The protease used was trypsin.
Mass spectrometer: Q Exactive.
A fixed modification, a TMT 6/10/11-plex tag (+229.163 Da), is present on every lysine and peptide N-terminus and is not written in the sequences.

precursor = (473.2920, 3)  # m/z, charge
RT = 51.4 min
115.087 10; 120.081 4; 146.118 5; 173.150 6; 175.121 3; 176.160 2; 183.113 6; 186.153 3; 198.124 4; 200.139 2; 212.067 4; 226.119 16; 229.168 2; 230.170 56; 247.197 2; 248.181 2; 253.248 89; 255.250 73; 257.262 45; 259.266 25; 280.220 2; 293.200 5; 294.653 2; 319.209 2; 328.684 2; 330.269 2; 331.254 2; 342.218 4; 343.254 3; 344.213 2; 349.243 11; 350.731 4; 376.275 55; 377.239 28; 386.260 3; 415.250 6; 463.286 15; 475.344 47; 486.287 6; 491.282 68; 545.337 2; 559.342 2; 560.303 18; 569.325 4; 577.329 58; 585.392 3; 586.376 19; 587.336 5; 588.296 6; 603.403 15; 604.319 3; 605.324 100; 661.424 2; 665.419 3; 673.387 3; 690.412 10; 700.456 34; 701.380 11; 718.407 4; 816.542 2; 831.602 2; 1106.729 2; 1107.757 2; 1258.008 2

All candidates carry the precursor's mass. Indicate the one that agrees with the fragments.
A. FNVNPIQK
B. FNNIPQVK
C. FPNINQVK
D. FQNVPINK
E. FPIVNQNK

Best fit: B
A count of matched b and y ions gives 3 for A, 9 for B, 4 for C, 6 for D and 2 for E.

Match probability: 99%
Explained peaks: [(120.081, "imm F"), (198.124, "PQ-CO internal"), (226.119, "PQ internal"), (230.170, "tag ion"), (342.218, "y4-NH3++"), (349.243, "a1"), (350.731, "y4++"), (376.275, "y1"), (377.239, "b1"), (463.286, "a2"), (475.344, "y2"), (491.282, "b2"), (577.329, "a3"), (585.392, "y3-H2O"), (586.376, "y3-NH3"), (588.296, "b3-NH3"), (603.403, "y3"), (605.324, "b3"), (690.412, "a4"), (700.456, "y4"), (701.380, "b4-NH3"), (718.407, "b4")]